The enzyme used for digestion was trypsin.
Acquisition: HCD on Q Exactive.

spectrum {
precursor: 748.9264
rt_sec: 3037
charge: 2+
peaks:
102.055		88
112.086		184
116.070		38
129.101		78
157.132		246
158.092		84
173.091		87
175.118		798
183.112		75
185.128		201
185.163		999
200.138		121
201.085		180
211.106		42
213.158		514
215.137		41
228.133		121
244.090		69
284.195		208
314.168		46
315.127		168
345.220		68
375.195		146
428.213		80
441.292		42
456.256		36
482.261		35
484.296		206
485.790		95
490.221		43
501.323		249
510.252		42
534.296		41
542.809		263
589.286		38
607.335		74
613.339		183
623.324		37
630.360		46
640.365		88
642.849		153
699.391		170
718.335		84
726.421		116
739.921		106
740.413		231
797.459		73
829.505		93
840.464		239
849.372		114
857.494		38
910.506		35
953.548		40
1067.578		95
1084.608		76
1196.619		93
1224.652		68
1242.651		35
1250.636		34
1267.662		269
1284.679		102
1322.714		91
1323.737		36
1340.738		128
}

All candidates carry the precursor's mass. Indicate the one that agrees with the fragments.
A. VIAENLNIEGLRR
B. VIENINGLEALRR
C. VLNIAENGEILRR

Best fit: A
Match counts for b and y ions: 14 for A, 5 for B and 7 for C.

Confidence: 99%
Fragment matches:
imm. E: 102.055
imm. R-NH3: 112.086
int(IA-CO): 157.132
y1-NH3: 158.092
int(AE-CO): 173.091
y1: 175.118
int(IA): 185.128
a2: 185.163
int(NL-CO): 200.138
int(AE): 201.085
b2: 213.158
int(NL): 228.133
int(EN): 244.090
b3: 284.195
int(IAE): 314.168
int(AEN): 315.127
int(IAEN): 428.213
int(EGLR): 456.256
y4-NH3: 484.296
y8(2+): 485.790
y4: 501.323
b5-NH3: 510.252
y9-NH3(2+): 534.296
y9(2+): 542.809
y10(2+): 607.335
y5-NH3: 613.339
b6-NH3: 623.324
y5: 630.360
b6: 640.365
y11(2+): 642.849
y12(2+): 699.391
y6-NH3: 726.421
precursor-H2O(2+): 739.921
precursor-NH3(2+): 740.413
y7-NH3: 840.464
y7: 857.494
y8-NH3: 953.548
y9-NH3: 1067.578
y9: 1084.608
y10-NH3: 1196.619
y11-NH3: 1267.662
y11: 1284.679
b12: 1322.714